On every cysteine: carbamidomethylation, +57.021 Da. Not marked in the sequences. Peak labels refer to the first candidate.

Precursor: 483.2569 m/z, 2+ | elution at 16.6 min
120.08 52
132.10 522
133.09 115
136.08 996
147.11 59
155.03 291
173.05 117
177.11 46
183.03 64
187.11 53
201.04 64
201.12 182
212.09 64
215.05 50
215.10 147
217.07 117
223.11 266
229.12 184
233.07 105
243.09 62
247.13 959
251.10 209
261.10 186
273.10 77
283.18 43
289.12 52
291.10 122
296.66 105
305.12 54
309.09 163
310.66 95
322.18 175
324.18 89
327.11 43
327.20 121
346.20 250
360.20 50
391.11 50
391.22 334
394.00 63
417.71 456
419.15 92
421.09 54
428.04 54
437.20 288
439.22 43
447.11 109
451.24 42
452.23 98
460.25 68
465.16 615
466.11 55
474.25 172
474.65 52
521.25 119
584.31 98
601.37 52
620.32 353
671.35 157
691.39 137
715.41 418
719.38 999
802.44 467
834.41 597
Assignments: 132.10 y1, 136.08 immonium Y, 187.11 internal VD-CO, 215.10 internal VD, 223.11 a2, 229.12 y2-H2O, 247.13 y2, 251.10 b2, 310.66 b5(2+), 346.20 y3, 360.20 b6(2+), 417.71 b7(2+), 474.25 parent-H2O(2+), 521.25 b4, 601.37 y5, 620.32 b5, 691.39 a6, 715.41 y6, 719.38 b6, 802.44 y7, 834.41 b7
Interpretation: YSNRVVDL
Confidence in the match: secure
Modified residues: none | Theoretical neutral mass: 964.4978 Da | Precursor mass error: +1.5 ppm | Intensity explained: 61% | Cleavages seen: 7 of 7 | Protein: Glyceraldehyde-3-phosphate dehydrogenase (GAPDH, P04406) | Position in protein: 320-327 | Precursor neutral mass: 964.499 Da | Order not fixed by the main ion series: none

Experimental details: Sample species: Homo sapiens. Experimental condition: strain: A375; material: melanoma cells; genotype: wild type; extract: MHC class I immunopeptides (mild acid elution); method: Orbitrap Astral, data dependent acquisition. Measurement was carried out with no protease digestion. The technique used to fragment the peptides was HCD.